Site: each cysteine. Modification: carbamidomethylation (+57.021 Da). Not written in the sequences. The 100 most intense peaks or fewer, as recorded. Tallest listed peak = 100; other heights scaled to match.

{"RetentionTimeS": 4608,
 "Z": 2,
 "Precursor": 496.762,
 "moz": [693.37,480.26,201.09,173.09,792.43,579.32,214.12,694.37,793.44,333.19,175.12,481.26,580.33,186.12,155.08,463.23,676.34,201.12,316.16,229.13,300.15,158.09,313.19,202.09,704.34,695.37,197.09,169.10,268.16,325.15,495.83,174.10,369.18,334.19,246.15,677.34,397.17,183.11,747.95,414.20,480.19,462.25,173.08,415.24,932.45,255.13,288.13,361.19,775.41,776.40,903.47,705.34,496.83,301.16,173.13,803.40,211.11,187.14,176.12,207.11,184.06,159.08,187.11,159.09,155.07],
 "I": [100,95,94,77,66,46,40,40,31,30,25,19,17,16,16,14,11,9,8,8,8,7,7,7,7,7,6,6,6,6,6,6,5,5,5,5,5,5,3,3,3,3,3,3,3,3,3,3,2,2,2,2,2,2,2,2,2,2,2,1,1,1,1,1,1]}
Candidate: EAVNVFSAR (confidence 95%)
Molecular formula: C43H69N13O14
Theoretical neutral mass: 991.5087 Da
Explained intensity: 88%
Bonds covered: 7 of 8
Measured neutral mass: 991.509 Da
Peak identities:
158.09 → y(1)-NH3
159.08 → SA internal
173.09 → a(2)
174.10 → a(2) 13C
175.12 → y(1)
176.12 → y(1) 13C
186.12 → VN-CO internal
201.09 → b(2)
202.09 → b(2) 13C
214.12 → VN internal
229.13 → y(2)-NH3
246.15 → y(2)
300.15 → b(3)
301.16 → b(3) 13C
313.19 → VNV internal
316.16 → y(3)-NH3
333.19 → y(3)
334.19 → y(3) 13C
361.19 → NVF internal
397.17 → b(4)-NH3
414.20 → b(4)
462.25 → y(4)-H2O
463.23 → y(4)-NH3
480.26 → y(4)
481.26 → y(4) 13C
579.32 → y(5)
580.33 → y(5) 13C
676.34 → y(6)-NH3
677.34 → y(6)-NH3 13C
693.37 → y(6)
694.37 → y(6) 13C
695.37 → y(6) 13C2
775.41 → y(7)-NH3
792.43 → y(7)
793.44 → y(7) 13C

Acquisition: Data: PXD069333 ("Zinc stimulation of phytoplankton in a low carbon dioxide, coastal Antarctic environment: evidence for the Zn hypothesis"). The proteins had been digested by trypsin. The experiment used Orbitrap Fusion as its mass spectrometer.